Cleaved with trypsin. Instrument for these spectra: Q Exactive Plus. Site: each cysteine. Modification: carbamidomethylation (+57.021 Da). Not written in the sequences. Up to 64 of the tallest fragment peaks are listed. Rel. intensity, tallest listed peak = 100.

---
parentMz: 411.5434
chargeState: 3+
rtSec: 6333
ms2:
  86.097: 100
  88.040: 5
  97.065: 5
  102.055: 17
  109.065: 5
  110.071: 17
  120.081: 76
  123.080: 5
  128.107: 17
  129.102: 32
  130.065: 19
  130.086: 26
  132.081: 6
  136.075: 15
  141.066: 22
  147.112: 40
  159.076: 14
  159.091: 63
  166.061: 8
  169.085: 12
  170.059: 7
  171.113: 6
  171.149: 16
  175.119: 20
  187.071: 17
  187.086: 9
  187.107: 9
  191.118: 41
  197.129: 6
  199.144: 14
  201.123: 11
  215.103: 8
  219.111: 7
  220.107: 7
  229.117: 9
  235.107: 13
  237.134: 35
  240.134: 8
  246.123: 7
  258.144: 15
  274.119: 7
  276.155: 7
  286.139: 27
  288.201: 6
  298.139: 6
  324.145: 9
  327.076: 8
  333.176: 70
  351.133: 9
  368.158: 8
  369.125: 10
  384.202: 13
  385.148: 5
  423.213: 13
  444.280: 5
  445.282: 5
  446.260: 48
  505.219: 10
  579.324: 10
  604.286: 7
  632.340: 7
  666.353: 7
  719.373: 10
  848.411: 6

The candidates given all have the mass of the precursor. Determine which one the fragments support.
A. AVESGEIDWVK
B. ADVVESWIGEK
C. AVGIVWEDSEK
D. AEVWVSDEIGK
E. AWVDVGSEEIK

Best fit: B
Ion matches (b and y): 2 for A, 9 for B, 3 for C, 2 for D and 1 for E.

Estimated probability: 99%
Peak annotations: {"86.097": "imm. L/I", "88.040": "imm. D", "102.055": "imm. E", "129.102": "y1-H2O", "130.086": "y1-NH3", "147.112": "y1", "159.076": "a2", "159.091": "imm. W", "171.113": "IG internal", "171.149": "VV-CO internal", "187.071": "b2", "187.107": "DV-CO internal", "199.144": "VV internal", "201.123": "VE-CO internal", "215.103": "DV internal", "229.117": "VE internal", "246.123": "SW-CO internal", "258.144": "a3", "274.119": "SW internal", "276.155": "y2", "286.139": "b3", "333.176": "y3", "446.260": "y4", "632.340": "y5", "719.373": "y6", "848.411": "y7"}